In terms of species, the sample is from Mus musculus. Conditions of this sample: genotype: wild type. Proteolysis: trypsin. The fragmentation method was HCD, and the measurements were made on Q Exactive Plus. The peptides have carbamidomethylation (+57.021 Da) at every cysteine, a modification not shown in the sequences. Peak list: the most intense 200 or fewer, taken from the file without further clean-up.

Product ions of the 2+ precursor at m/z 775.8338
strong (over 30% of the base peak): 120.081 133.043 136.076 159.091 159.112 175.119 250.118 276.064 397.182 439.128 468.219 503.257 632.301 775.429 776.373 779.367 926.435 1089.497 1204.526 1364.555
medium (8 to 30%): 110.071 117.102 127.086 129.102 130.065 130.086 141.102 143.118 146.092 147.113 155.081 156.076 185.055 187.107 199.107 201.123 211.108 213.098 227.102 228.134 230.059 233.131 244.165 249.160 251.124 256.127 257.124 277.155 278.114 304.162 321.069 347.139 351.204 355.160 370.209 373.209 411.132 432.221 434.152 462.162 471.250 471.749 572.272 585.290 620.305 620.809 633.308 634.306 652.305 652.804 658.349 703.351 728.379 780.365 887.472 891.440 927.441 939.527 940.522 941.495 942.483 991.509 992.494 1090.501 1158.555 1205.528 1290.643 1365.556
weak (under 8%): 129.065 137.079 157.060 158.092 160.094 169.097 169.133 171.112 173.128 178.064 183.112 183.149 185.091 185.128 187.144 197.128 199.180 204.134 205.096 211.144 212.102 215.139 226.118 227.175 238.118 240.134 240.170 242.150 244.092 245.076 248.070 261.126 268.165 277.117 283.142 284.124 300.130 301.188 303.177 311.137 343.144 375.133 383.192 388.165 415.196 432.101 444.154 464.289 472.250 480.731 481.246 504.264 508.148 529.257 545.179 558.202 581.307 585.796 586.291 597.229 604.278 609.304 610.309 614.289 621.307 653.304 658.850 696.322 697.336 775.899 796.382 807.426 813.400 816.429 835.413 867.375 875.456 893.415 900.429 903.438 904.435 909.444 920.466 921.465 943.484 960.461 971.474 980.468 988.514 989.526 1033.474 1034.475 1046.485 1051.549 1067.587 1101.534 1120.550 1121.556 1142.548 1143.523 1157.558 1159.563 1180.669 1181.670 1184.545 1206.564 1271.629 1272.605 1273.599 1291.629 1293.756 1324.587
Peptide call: SVCDYFFEAQER - almost certain
Modified residues: only the fixed ones
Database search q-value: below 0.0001
Measured neutral mass: 1549.653 Da
Matched peaks: 120.081 -> Imm-F; 133.043 -> Imm-C(cam); 136.076 -> Imm-Y; 137.079 -> Imm-Y isotope; 158.092 -> y1-NH3; 159.112 -> a2; 169.097 -> b2-H2O; 175.119 -> y1; 187.107 -> b2; 304.162 -> y2; 347.139 -> b3; 375.133 -> int(VCD); 415.196 -> y3-NH3; 432.221 -> y3; 439.128 -> int(CDY); 444.154 -> b4-H2O; 462.162 -> b4; 503.257 -> y4; 504.264 -> y4 isotope; 614.289 -> y5-H2O; 632.301 -> y5; 633.308 -> y5 isotope; 634.306 -> y5 2nd isotope; 779.367 -> y6; 780.365 -> y6 isotope; 926.435 -> y7; 927.441 -> y7 isotope; 1089.497 -> y8; 1090.501 -> y8 isotope; 1204.526 -> y9; 1205.528 -> y9 isotope; 1364.555 -> y10; 1365.556 -> y10 isotope